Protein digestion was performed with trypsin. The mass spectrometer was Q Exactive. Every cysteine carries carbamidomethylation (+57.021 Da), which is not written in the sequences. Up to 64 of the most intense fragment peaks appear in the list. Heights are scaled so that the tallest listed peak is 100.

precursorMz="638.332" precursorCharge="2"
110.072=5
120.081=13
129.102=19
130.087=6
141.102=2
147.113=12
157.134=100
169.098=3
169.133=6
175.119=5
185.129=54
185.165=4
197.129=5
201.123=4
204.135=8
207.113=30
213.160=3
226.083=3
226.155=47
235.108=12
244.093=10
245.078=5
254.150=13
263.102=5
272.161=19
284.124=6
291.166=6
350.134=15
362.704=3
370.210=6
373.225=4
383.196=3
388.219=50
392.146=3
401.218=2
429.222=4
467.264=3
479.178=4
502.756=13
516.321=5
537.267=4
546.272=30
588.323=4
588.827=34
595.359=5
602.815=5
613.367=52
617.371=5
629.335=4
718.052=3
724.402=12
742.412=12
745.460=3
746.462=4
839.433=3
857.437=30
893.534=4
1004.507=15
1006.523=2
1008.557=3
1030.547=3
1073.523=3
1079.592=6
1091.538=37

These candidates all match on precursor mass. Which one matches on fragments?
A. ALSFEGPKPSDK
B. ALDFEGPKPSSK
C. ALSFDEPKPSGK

Candidate C.

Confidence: 0.99
What each peak is:
| m/z | ion |
|---|---|
| 120.081 | Imm-F |
| 129.102 | y_1-18 |
| 130.087 | y_1-17 |
| 147.113 | y_1 |
| 157.134 | a_2 |
| 185.129 | b_2 |
| 201.123 | int(LS) |
| 204.135 | y_2 |
| 207.113 | int(SF-28) |
| 226.155 | int(PK) |
| 235.108 | int(SF) |
| 245.078 | int(DE) |
| 254.150 | b_3-18 |
| 263.102 | int(FD) |
| 272.161 | b_3 |
| 291.166 | y_3 |
| 350.134 | int(SFD) |
| 362.704 | y_7-18(2+) |
| 370.210 | y_4-18 |
| 388.219 | y_4 |
| 392.146 | int(FDE) |
| 401.218 | b_4-18 |
| 429.222 | y_8(2+) |
| 467.264 | int(PKPSG) |
| 479.178 | int(SFDE) |
| 502.756 | y_9(2+) |
| 537.267 | y_10-18(2+) |
| 546.272 | y_10(2+) |
| 595.359 | y_6-18 |
| 602.815 | y_11(2+) |
| 613.367 | y_6 |
| 724.402 | y_7-18 |
| 742.412 | y_7 |
| 839.433 | y_8-18 |
| 857.437 | y_8 |
| 1004.507 | y_9 |
| 1073.523 | y_10-18 |
| 1091.538 | y_10 |